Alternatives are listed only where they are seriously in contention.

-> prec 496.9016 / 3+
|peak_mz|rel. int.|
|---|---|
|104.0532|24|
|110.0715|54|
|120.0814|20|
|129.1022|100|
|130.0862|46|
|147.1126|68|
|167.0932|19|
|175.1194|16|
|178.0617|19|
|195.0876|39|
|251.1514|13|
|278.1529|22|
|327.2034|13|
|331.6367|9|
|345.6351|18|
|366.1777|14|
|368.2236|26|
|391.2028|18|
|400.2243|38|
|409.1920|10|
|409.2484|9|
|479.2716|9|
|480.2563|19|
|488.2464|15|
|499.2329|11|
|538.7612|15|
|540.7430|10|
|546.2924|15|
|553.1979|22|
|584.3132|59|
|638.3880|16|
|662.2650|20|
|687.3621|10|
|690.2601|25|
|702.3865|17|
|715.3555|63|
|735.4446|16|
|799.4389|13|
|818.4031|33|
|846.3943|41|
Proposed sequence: GHDAGDHPPITPM[Oxidation]K
P(correct): 99%
PTMs: oxidation on M13
Formula: C63H97N19O21S
Calculated mass: 1487.6827 Da
Intensity explained: 61%
Protein match: DNA topoisomerase 3-beta-1 (Top3b, Q9Z321)
Marked peaks: y1 at 147.1126 | y3 at 391.2028 | y6 at 702.3865 | y7 at 799.4389 | y7^2 at 400.2243 | b2 at 195.0876 | b6 at 553.1979 | b7 at 690.2601 | b7^2 at 345.6351 | b10^2 at 499.2329 | y1-H2O at 129.1022 | y1-NH3 at 130.0862 | y3-CH4SO at 327.2034 | y6-CH4SO at 638.3880 | y7-CH4SO at 735.4446 | y7-CH4SO^2 at 368.2236 | b11-H2O^2 at 540.7430 | a2 at 167.0932 | a7 at 662.2650 | internal PPIT at 409.2484 | M immonium at 104.0532 | H immonium at 110.0715

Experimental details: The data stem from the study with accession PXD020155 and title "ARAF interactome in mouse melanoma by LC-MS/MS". The sample was prepared from Mus musculus. The sample was digested using trypsin. Tandem mass spectra were obtained on Q Exactive HF-X by means of HCD fragmentation.